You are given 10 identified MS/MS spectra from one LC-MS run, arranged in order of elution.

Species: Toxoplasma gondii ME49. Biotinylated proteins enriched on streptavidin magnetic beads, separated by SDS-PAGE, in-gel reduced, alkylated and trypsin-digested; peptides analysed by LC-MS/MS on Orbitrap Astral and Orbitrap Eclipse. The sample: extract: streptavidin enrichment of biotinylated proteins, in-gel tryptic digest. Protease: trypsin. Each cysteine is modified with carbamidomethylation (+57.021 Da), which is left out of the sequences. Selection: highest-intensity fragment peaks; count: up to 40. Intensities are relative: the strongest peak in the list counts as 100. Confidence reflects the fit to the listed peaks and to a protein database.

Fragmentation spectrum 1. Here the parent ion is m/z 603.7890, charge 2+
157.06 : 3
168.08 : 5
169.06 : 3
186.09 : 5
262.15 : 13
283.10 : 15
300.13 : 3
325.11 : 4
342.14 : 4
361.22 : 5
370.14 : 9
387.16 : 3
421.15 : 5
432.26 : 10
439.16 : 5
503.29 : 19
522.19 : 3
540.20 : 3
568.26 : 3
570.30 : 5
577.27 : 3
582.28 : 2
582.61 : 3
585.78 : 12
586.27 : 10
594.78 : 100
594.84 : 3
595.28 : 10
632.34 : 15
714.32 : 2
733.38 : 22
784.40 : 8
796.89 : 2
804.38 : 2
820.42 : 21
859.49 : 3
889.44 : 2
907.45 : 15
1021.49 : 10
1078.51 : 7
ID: QGNSSTEAAVSR
Chance of being right: 99%
Residues the ladder does not order: S11-R12
Explained peaks:
ion	m/z
b2-H2O	168.08
b2-NH3	169.06
b2	186.09
y2	262.15
b3-NH3	283.10
b3	300.13
y3	361.22
b4-NH3	370.14
b4	387.16
y4	432.26
y5	503.29
parent-H2O 2+	594.78
parent-NH3 2+	595.28
y6	632.34
y7	733.38
y8	820.42
y9-H2O	889.44
y9	907.45
y10	1021.49
y11	1078.51

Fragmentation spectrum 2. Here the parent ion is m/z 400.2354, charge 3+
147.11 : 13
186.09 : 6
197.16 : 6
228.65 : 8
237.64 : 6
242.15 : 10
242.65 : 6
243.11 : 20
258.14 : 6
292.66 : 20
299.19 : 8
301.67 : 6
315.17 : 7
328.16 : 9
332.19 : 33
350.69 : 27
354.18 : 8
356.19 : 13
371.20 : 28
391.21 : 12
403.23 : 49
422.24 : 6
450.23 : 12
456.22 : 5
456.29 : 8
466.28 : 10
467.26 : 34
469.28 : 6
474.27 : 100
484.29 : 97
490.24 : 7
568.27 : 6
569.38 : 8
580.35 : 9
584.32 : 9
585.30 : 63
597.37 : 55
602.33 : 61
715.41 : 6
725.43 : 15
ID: KNQLLQAAGQK
Chance of being right: 99%
Residues the ladder does not order: K1-Q3, G9-Q10
Explained peaks:
ion	m/z
y1	147.11
int(GQ)	186.09
y5 2+	237.64
int(QL)	242.15
b4 2+	242.65
int(NQ)	243.11
y2-NH3	258.14
b5 2+	299.19
y6 2+	301.67
y3-NH3	315.17
int(QAAG)	328.16
y3	332.19
b3-NH3	354.18
int(NQL)	356.19
b3	371.20
y4	403.23
a4	456.29
b4-H2O	466.28
b4-NH3	467.26
int(NQLL)	469.28
y5	474.27
b4	484.29
a5	569.38
b5-NH3	580.35
y6-NH3	585.30
b5	597.37
y6	602.33
y7	715.41
b6	725.43

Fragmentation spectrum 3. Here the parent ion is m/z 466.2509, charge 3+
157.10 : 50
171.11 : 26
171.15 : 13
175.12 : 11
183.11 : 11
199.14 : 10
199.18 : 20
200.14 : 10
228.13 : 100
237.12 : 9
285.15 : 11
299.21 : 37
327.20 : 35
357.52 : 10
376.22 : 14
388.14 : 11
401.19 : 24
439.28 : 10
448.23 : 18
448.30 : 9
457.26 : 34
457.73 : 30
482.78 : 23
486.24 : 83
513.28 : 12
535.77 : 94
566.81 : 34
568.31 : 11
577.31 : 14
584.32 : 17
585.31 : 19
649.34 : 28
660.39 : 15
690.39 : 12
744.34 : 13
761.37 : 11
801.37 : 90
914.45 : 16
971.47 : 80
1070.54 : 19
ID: VGAVVGLGCAHAGTK
Chance of being right: 99%
Residues the ladder does not order: A12-K15
Explained peaks:
ion	m/z
b2	157.10
int(AV)	171.11
int(VV-CO)	171.15
int(VV)	199.14
a3	200.14
b3	228.13
a4	299.21
b4	327.20
y4	376.22
y8 2+	401.19
y9 2+	457.73
y10 2+	486.24
y5	513.28
y11 2+	535.77
y6	584.32
y12 2+	585.31
y14 2+	649.34
y7	744.34
y8	801.37
y9	914.45
y10	971.47
y11	1070.54

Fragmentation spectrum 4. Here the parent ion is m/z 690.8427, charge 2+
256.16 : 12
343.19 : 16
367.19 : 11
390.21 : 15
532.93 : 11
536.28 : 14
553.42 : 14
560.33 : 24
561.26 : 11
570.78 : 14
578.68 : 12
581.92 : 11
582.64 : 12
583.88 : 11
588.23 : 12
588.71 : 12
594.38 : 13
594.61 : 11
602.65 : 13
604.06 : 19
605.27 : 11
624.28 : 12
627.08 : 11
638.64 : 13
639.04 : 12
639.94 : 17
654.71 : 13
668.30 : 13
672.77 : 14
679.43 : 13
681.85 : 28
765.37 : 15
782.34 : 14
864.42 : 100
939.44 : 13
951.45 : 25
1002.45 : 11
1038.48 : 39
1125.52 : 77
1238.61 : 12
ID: AALSSSPVYDSQR
Chance of being right: 99%
Residues the ladder does not order: P7-V8, Y9-D10, S11-R13
Explained peaks:
ion	m/z
y3	390.21
y5	668.30
y7	864.42
y8	951.45
y9	1038.48
y10	1125.52
y11	1238.61

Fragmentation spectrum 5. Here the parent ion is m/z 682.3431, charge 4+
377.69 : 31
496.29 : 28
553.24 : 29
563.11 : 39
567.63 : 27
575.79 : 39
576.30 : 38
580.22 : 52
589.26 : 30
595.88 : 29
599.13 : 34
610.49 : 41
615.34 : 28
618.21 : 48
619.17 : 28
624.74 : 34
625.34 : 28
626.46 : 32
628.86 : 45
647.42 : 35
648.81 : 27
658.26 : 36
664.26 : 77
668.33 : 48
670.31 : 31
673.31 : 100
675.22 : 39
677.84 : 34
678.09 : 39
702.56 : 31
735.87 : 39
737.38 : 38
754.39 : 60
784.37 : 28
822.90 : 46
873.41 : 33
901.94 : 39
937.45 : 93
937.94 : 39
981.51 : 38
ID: SSLGGDRRDEAGVAVSSTGAVEEHIAR
Chance of being right: 90%
Residues the ladder does not order: S1-D6, R7-V15, E23-R27
Explained peaks:
ion	m/z
y6 2+	377.69
y11-H2O 2+	576.30
y5	625.34
parent-H2O 4+	677.84
parent-NH3 4+	678.09
b15 2+	735.87
y21 3+	737.38
y6	754.39
b17 2+	822.90
b18 2+	873.41
b19 2+	901.94
b20 2+	937.45
y9	981.51

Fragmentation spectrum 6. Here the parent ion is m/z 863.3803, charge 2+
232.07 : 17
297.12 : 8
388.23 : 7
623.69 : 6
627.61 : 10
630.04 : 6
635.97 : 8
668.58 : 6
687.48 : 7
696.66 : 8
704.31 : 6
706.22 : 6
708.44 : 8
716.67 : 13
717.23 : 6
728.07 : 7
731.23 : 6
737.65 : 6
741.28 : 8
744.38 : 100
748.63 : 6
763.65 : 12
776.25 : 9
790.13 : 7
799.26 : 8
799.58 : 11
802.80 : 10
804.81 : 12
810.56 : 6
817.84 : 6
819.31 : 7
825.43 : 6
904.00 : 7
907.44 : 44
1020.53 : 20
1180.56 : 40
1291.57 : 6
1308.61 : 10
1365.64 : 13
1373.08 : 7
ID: ACEGQCLYPCVNVR
Chance of being right: 99%
Residues the ladder does not order: A1-C2, P9-V11, N12-R14
Explained peaks:
ion	m/z
b2	232.07
y3	388.23
b6	706.22
y6	744.38
b7	819.31
y7	907.44
y8	1020.53
y9	1180.56
y10	1308.61
y11	1365.64

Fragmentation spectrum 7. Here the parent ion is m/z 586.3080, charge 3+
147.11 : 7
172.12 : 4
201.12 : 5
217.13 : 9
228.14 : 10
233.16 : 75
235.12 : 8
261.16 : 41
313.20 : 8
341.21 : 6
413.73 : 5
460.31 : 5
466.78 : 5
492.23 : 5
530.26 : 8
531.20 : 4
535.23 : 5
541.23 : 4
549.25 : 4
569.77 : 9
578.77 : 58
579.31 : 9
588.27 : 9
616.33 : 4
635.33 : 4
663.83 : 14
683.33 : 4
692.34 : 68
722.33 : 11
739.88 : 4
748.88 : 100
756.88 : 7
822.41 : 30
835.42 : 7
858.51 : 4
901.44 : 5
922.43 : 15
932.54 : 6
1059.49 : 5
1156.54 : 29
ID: IFIGGLPHSITEQGCK
Chance of being right: 99%
Residues the ladder does not order: S9-I10, T11-E12, Q13-C15
Explained peaks:
ion	m/z
y1	147.11
int(IGG)	228.14
a2	233.16
int(PH)	235.12
b2	261.16
y4	492.23
y10-H2O 2+	569.77
y10 2+	578.77
y11 2+	635.33
y12 2+	663.83
y13-H2O 2+	683.33
y13 2+	692.34
y6	722.33
y14-H2O 2+	739.88
y14 2+	748.88
y15 2+	822.41
y8	922.43
y9	1059.49
y10	1156.54

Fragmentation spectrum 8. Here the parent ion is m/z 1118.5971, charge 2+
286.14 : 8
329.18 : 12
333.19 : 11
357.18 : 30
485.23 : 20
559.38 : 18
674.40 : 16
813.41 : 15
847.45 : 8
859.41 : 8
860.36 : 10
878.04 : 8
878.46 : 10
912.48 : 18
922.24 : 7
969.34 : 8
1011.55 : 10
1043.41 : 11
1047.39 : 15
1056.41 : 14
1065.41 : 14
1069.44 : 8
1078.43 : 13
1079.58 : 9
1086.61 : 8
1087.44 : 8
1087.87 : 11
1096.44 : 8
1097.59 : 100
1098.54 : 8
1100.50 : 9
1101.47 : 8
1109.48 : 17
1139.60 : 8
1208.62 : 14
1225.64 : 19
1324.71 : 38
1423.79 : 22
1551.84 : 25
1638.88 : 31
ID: LDGAIGASGAVVQPYYDSLLVK
Chance of being right: 90%
Residues the ladder does not order: L1-G3, I5-A7, G9-A10, P14-Y16, S18-K22
Explained peaks:
ion	m/z
b3	286.14
a4	329.18
b4	357.18
y5	559.38
y6	674.40
b10	813.41
b11	912.48
b12	1011.55
y9-H2O	1079.58
y9	1097.59
b13	1139.60
y10-NH3	1208.62
y10	1225.64
y11	1324.71
y12	1423.79
y14	1551.84
y15	1638.88

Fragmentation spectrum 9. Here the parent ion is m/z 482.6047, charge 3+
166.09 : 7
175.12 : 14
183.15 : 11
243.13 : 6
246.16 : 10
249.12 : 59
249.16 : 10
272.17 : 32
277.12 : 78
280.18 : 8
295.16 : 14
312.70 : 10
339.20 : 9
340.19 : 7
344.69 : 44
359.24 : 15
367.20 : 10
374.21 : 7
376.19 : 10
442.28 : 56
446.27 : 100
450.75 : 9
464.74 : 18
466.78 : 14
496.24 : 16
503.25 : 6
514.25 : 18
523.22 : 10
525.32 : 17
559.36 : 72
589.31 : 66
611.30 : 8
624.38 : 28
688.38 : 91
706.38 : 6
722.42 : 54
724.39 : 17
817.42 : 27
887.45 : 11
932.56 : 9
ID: EAALEPLYLSIAR
Chance of being right: 99%
Residues the ladder does not order: E1-E5
Explained peaks:
ion	m/z
y1	175.12
y2	246.16
y5 2+	280.18
int(LEP)	340.19
y3	359.24
b4-H2O	367.20
int(PLY)	374.21
y4	446.27
y8 2+	466.78
b5-H2O	496.24
int(EPLY)	503.25
b5	514.25
y5	559.36
b6	611.30
b7-H2O	706.38
y6	722.42
b7	724.39
b8	887.45
y8	932.56

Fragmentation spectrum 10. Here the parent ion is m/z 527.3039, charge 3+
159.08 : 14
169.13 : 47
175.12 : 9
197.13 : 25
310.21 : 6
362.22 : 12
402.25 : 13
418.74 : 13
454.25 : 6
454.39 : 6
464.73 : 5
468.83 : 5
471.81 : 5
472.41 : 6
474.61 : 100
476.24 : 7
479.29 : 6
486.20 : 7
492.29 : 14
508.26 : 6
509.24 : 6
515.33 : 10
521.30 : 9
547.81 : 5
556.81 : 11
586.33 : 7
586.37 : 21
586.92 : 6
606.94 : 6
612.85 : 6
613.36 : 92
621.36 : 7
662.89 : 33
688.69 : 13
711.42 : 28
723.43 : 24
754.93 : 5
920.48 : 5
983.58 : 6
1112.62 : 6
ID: ASPVLEFLHALVQR
Chance of being right: 99%
Residues the ladder does not order: F7-L8, V12-Q13
Explained peaks:
ion	m/z
b2	159.08
int(PV-CO)	169.13
y1	175.12
int(PV)	197.13
int(PVL)	310.21
y6 2+	362.22
y3	402.25
y12 3+	474.61
y8 2+	492.29
y4	515.33
parent-H2O 3+	521.30
y9-H2O 2+	547.81
y9 2+	556.81
int(PVLEF)	586.33
y5	586.37
y10 2+	613.36
y11 2+	662.89
y12 2+	711.42
y6	723.43
y13 2+	754.93
y8	983.58
y9	1112.62